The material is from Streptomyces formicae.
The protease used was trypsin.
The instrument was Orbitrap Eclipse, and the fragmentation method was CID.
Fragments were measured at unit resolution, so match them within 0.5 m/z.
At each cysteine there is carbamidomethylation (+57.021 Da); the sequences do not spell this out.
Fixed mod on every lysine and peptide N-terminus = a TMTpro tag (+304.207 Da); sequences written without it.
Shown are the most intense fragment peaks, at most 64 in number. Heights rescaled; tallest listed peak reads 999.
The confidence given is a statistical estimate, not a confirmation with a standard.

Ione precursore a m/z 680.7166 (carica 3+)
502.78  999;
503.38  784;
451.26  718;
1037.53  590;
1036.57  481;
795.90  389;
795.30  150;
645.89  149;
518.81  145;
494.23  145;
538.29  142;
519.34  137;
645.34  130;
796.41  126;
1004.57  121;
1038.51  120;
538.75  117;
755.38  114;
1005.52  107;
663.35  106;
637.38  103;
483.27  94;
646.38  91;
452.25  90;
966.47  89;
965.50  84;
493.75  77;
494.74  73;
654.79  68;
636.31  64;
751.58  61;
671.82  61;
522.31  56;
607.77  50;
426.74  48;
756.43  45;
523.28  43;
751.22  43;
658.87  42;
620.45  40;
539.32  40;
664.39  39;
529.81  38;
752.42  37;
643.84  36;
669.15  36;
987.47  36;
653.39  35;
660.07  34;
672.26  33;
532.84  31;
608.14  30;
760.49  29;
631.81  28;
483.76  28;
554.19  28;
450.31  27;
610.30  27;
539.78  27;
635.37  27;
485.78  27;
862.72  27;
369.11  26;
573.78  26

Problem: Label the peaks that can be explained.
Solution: y1+ (451.26), y2+ (522.31), y7+ (1004.57), y7++ (502.78), y8++ (538.29), b3+ (755.38), b5+ (965.50), b5++ (483.27), b6+ (1036.57), b6++ (518.81), b9++ (645.34), b12++ (795.90), y1+ isotope (452.25), b3+ isotope (756.43)

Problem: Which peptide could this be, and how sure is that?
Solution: WTYPIAPGVDNAK (confident, 99%)

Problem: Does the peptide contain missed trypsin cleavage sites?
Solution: No site was missed.

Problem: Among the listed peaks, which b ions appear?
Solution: b3, b5, b6, b9 and b12.

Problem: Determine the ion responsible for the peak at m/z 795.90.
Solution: m/z 795.90, ion b12++, the first 12 residues (WTYPIAPGVDNA), charge 2+.

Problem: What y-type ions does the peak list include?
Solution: y1, y2, y7 and y8.